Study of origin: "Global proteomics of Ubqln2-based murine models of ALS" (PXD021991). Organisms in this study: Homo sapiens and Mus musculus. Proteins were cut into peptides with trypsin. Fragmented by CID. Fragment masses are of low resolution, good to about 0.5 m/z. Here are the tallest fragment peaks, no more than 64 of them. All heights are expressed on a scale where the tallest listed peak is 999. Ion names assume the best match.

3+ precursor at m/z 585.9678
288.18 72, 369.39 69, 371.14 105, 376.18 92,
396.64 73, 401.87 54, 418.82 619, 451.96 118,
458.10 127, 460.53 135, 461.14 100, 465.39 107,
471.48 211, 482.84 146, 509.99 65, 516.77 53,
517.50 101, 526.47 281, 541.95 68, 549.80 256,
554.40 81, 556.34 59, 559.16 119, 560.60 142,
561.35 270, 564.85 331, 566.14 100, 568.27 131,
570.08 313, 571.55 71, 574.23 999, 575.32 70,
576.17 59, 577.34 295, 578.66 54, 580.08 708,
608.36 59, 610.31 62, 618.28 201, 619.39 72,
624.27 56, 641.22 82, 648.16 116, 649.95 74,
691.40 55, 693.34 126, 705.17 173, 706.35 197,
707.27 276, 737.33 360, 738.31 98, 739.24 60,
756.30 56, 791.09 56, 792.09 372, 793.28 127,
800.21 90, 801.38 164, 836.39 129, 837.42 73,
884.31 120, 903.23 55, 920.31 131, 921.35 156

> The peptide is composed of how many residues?
It contains 14 residues.

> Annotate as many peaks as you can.
371.14 = y3 | 458.10 = y4 | 618.28 = y5 | 705.17 = y6 | 396.64 = y7^2+ | 920.31 = y8 | 460.53 = y8^2+ | 610.31 = y11^2+ | 624.27 = b4 | 737.33 = b5 | 836.39 = b6 | 418.82 = b6^2+ | 482.84 = b7^2+ | 526.47 = b8^2+ | 570.08 = b9^2+ | 649.95 = b10^2+ | 693.34 = b11^2+ | 580.08 = prec-18^3+ | 619.39 = y5 isotope | 738.31 = b5 isotope | 837.42 = b6 isotope

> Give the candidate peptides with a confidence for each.
1. (tmt)-SYGSLVQSSC(cam)SPVR	0.99

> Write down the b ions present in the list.
b4, b5, b6, b7, b8, b9, b10 and b11.

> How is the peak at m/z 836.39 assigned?
The ion observed at m/z 836.39 is b6. It represents the first 6 residues (SYGSLV), charge 1+.

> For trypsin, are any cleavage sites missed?
None.